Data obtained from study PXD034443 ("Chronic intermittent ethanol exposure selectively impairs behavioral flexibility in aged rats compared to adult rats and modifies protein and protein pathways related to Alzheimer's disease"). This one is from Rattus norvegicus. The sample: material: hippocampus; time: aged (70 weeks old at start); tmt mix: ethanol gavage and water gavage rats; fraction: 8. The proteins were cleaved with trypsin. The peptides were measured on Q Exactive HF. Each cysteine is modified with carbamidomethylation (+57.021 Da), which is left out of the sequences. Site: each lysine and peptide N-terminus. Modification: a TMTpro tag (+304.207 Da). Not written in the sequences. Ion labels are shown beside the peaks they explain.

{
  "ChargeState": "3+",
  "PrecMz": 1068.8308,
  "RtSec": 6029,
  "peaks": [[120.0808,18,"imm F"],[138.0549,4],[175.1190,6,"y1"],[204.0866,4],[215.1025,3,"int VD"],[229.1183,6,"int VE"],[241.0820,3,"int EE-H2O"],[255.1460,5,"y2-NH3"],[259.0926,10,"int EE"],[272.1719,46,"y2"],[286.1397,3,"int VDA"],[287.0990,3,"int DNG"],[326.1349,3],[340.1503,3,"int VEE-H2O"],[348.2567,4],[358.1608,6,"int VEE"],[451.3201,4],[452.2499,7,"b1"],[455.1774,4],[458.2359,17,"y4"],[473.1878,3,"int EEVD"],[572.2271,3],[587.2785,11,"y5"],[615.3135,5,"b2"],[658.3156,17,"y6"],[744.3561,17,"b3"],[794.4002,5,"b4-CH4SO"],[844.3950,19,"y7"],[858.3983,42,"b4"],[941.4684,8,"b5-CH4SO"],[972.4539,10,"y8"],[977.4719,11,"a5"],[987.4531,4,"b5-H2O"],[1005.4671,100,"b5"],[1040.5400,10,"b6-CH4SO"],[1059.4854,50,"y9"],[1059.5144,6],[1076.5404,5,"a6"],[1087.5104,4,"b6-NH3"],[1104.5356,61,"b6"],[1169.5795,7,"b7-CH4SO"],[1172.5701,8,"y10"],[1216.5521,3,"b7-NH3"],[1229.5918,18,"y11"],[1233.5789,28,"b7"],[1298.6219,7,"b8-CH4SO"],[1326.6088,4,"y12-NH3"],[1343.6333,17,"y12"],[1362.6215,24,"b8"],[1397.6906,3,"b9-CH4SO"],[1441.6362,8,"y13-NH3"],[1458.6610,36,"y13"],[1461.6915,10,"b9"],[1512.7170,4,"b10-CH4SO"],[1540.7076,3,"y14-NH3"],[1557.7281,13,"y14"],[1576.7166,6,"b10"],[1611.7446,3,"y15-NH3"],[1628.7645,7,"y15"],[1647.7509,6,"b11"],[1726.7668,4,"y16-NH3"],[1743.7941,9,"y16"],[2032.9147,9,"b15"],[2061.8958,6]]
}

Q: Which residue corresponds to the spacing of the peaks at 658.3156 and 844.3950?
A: The gap is 186.0794, which matches tryptophan (W), residue mass 186.0793.

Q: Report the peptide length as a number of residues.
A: A total of 25 residues.

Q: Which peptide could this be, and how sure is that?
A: M(+15.99)YENFVEEVDAVDNGISQWAEGEPR (firm, 99%)

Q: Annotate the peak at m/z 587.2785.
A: The peak at m/z 587.2785 is assigned to y5, which represents the last 5 residues (EGEPR), charge 1+.

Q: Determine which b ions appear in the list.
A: b1, b2, b3, b4, b5, b6, b7, b8, b9, b10, b11 and b15.